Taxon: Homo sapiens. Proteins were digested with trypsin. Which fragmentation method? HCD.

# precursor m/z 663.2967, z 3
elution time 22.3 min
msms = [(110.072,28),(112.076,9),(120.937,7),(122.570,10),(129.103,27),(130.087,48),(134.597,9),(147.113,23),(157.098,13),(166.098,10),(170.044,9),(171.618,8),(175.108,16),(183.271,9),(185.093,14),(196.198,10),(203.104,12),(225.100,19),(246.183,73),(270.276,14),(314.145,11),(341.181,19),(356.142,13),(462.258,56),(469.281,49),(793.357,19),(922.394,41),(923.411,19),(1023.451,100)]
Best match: TTSHMNGHVTEESDSEVK
Confidence in the match: good, 90%
Modified residues: none; Calculated mass: 1986.8589 Da; Mass error: +4.7 ppm; Cleavages seen: 7 of 17; Organism: Homo sapiens; Stretches of unproven order: S3-V9, E12-D14, S15-E16
Peak identities:
1023.451	y9
246.183	y2
462.258	y4
130.087	y1-NH3
922.394	y8
110.072	immonium H
129.103	y1-H2O
147.113	y1
225.100	internal SH
793.357	y7
175.108	a2
185.093	b2-H2O
356.142	internal SHM
203.104	b2